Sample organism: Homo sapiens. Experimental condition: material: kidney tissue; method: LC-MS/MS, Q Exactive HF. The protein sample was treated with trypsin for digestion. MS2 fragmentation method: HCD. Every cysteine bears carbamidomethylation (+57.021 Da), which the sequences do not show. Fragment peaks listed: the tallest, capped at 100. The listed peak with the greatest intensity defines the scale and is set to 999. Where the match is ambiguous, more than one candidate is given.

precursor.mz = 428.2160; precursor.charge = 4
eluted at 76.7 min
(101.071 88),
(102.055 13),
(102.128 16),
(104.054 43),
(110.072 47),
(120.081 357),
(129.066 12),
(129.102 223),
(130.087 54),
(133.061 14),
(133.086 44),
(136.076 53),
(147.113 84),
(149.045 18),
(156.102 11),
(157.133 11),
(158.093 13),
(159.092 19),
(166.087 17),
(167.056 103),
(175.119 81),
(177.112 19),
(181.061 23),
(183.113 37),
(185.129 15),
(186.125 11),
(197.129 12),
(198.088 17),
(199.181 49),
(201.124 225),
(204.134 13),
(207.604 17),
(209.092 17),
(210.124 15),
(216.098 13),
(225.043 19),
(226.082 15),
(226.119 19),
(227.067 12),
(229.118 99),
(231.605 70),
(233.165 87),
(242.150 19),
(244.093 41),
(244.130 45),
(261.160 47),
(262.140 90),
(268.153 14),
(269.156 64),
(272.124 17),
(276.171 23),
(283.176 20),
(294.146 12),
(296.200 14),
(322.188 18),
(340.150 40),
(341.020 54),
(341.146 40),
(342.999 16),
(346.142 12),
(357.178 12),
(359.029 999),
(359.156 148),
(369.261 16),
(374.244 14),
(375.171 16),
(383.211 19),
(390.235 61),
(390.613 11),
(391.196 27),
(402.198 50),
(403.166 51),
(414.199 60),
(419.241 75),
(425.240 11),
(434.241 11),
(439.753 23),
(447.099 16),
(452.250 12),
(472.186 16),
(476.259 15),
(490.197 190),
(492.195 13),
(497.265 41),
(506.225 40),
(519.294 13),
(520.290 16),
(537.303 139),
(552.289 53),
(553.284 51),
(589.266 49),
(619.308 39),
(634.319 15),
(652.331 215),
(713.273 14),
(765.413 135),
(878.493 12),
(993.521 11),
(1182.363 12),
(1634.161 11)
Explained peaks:
147.11	y1 +K
262.14	y2 +D
390.24	y3 +K
537.30	y4 +F
269.16	y4^2
652.33	y5 +D
765.41	y6 +L
383.21	y6^2
878.49	y7 +L
439.75	y7^2
993.52	y8 +D
497.27	y8^2
244.13	b2 +DK
359.16	b3 +D
490.20	b4 +M
589.27	b5 +V
129.10	y1-H2O
130.09	y1-NH3
519.29	y4-H2O
634.32	y5-H2O
552.29	y9-H2O^2
226.12	b2-H2O
341.15	b3-H2O
472.19	b4-H2O
346.14	internal-DMV
357.18	internal-QDL
375.17	internal-KDM
391.20	internal-DFK
506.23	internal-DFKD
101.07	imm Q
104.05	imm M
120.08	imm F
Likeliest peptide: DKDMVQDLLDFKDK
ID confidence: 99%
Elemental formula: C74H120N18O26S; Calculated mass: 1708.8342 Da; Precursor mass error: +0.4 ppm; Intensity explained: 43%; Bond coverage: 12 of 13; Measured neutral mass: 1708.835 Da